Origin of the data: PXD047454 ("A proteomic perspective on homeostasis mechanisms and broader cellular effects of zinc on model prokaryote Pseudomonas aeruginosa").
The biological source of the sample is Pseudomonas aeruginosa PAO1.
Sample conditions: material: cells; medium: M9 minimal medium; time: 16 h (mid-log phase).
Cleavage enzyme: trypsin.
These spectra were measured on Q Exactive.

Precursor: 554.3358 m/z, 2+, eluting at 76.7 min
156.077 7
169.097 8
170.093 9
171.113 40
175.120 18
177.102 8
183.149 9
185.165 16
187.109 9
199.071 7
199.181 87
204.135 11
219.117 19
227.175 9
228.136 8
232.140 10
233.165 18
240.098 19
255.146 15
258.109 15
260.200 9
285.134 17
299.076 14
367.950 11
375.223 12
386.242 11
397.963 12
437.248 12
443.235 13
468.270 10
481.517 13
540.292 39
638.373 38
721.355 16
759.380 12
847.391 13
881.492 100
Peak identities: 175.120 -> y1 +R | 468.270 -> y4 +GHV | 638.373 -> y6 +GI | 881.492 -> y9 +GSV | 227.175 -> b2 +LI | 199.181 -> a2
Peptide: LIGSVGIGHVR
Reliability: 90%
Chemical formula: C49H86N16O13
Monoisotopic mass: 1106.6560 Da
Matched intensity: 38%
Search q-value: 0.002
From protein: Amidophosphoribosyltransferase (purF, Q51342)
Location: 63-73
Species: Pseudomonas aeruginosa
Order taken from the database: G3-V5, G6-I7, G8-V10